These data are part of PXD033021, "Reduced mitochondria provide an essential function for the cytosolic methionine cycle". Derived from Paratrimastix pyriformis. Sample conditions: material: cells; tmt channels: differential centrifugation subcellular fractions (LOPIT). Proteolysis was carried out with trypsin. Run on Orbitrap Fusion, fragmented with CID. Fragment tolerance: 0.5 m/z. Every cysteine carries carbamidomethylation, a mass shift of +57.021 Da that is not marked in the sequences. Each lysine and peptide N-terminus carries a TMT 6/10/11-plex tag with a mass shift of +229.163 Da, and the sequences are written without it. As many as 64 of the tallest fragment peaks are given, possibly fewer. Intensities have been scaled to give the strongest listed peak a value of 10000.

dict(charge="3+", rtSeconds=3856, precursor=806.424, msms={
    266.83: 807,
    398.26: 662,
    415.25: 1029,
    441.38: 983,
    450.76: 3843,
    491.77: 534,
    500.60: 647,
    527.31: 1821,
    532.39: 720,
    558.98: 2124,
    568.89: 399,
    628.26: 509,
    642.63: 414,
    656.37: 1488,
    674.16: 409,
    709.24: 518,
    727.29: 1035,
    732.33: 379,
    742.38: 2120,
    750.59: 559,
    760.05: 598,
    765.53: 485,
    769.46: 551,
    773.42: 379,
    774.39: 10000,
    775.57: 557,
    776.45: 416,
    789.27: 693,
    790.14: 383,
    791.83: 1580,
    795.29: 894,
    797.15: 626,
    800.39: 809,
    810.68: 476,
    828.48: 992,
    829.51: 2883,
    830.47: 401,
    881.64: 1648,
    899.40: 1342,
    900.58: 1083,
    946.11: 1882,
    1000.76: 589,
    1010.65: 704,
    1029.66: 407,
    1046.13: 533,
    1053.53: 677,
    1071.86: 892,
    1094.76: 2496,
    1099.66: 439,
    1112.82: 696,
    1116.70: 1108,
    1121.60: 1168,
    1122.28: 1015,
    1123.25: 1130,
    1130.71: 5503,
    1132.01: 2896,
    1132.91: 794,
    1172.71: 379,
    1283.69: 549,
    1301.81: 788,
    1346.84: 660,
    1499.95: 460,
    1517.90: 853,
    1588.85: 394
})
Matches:
1. PAEEATATATESEAPAEKR | 0.99
Elemental formula: C96[13C]8H171N25[15N]2O38; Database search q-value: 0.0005; Protein match: Response regulator (PAPYR_5557, A0ABQ8UH70); Species: Paratrimastix pyriformis
Ions assigned: 266.83 [y2^2], 398.26 [b2], 450.76 [y6^2], 527.31 [b3], 532.39 [y2], 656.37 [b4], 727.29 [b5], 732.33 [y4], 760.05 [y12^2], 795.29 [b14^2 or y13^2], 828.48 [b6], 829.51 [y5], 830.47 [y5 M+1], 881.64 [y15^2], 899.40 [b7], 900.58 [y6], 946.11 [y16^2], 1010.65 [y17^2], 1029.66 [y7], 1046.13 [y18^2], 1053.53 [b9-H2O], 1099.66 [y8-NH3], 1116.70 [y8], 1122.28 [b18^2], 1172.71 [b10], 1283.69 [b11-H2O], 1301.81 [b11], 1346.84 [y10], 1588.85 [b14]